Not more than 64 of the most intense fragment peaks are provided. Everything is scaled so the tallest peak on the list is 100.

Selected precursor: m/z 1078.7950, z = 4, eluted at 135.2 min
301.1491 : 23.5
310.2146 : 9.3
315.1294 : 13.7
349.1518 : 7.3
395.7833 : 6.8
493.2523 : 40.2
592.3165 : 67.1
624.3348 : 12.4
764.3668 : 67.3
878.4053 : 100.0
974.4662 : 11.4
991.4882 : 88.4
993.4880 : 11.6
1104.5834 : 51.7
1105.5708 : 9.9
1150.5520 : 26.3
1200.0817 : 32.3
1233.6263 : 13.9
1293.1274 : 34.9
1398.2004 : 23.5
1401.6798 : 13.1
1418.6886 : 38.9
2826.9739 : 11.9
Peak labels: 493.2523 [y_5+], 592.3165 [y_6+ +V], 764.3668 [y_8+ +GD], 878.4053 [y_9+ +N], 991.4882 [y_10+ +L], 1104.5834 [y_11+ +I], 1233.6263 [y_12+ +E], 1418.6886 [y_14+ +GQ], 349.1518 [b_3+ +FSN], 1150.5520 [b_20++], 1200.0817 [b_21++ +V], 1293.1274 [b_22++ +W], 1398.2004 [b_24++ +PI], 974.4662 [y_10-NH3+], 1401.6798 [y_14-NH3+], 315.1294 [internal-GQE], 624.3348 [internal-PIVGQE]
Suggested sequence: FSNYEAWLSDPTHIRPSAQVVWPIVGQEILNGDVGGGFR (fairly confident)
Modified residues: none; Elemental formula: C197H291N53O57; Calculated monoisotopic mass: 4311.1501 Da; Observed mass: 4311.151 Da

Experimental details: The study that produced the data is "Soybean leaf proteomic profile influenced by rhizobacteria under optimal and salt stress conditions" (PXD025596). Sample species: Glycine max. The proteins underwent trypsin digestion. Acquisition instrument: Q Exactive HF.